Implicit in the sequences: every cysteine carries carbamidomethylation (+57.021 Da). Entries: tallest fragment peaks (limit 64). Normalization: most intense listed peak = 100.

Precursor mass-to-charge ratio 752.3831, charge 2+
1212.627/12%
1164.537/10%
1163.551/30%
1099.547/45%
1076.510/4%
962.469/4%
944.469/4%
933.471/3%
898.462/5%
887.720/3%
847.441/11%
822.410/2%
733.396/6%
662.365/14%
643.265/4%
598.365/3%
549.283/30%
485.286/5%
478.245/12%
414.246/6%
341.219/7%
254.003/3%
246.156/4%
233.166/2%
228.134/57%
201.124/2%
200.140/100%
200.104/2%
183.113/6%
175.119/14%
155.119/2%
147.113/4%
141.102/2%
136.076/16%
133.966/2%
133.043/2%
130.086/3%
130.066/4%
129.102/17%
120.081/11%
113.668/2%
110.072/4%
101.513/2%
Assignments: y1 = 175.119; internal-IS-H2O = 183.113; a2 = 200.140; internal-IS = 201.124; b2 = 228.134; b3 = 341.219; y4-CH4SO = 414.246; y4 = 478.245; y5-CH4SO = 485.286; y5 = 549.283; y6-CH4SO = 598.365; y6 = 662.365; y7 = 733.396; y8 = 847.441; y9-H2O = 944.469; y9 = 962.469; y10 = 1076.510; y11-CH4SO = 1099.547; y11 = 1163.551; y12-CH4SO = 1212.627
Best candidate: NIISNDNAIAGM[+15.9949]VR (confidence 99%)
Mods: oxidation on M12; Calculated monoisotopic mass: 1502.7511 Da; Precursor mass error: +0.3 ppm; Matched intensity: 77%; Backbone bonds with an ion: 10 of 13; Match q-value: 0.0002; Order not fixed by the main ion series: N1-I2, G11-V13

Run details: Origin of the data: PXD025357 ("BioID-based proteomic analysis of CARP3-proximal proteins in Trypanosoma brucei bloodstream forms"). Sample species: Trypanosoma brucei. Sample conditions: material: cells; time: bloodstream form. Protease: trypsin. The data come from Q Exactive. Note that fragments of known charge are reported as if singly charged.